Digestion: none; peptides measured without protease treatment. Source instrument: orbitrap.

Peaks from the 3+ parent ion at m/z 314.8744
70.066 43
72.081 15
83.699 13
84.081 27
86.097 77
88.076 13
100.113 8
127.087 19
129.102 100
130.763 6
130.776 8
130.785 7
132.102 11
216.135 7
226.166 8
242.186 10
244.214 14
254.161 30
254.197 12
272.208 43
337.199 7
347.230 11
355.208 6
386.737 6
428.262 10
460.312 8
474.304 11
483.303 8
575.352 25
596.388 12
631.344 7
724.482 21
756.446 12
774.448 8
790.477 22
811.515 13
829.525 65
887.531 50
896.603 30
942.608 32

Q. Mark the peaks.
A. y1 +L at 132.102 | y3 +KS at 347.230 | y4 +L at 460.312 | b2 +RP at 254.161 | b3 +T at 355.208 | b4 +K at 483.303 | b5 +L at 596.388 | b6 +K at 724.482 | b7 +S at 811.515 | b3-H2O at 337.199 | a2 at 226.166 | precursor at 942.608 | Imm-P at 70.066 | Imm-K-NH3 at 84.081 | Imm-L/I at 86.097

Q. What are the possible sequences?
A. RPTKLKSL (confidence 99%)

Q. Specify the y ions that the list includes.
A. y1, y3 and y4.